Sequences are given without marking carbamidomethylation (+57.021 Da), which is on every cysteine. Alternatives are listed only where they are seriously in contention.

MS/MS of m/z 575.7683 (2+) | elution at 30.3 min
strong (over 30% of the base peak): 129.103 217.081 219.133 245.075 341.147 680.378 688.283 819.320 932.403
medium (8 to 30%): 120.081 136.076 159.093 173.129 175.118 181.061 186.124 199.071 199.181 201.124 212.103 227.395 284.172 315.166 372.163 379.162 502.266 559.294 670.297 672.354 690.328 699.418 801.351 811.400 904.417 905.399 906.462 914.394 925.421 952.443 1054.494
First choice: DEEGKEMILS (fair)
Annotation: 219.13 y2 | 906.46 y8 | 245.08 b2 | 688.28 b6 | 819.32 b7 | 932.40 b8 | 201.12 y2-H2O | 914.39 b8-H2O | 217.08 a2 | 186.12 GK internal | 315.17 EGK internal | 502.27 KEMI internal

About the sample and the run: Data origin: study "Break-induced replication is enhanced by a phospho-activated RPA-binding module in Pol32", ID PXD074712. The study's record names Escherichia coli and Saccharomyces cerevisiae. The sample: material: recombinant Trx-Pol32 RBM (aa 248-264) fusion protein expressed in E. coli; treatment: in vitro kinase reaction with TAP-tagged Cka2. Protein digestion was performed with trypsin. Setup: Orbitrap Exploris 480, HCD.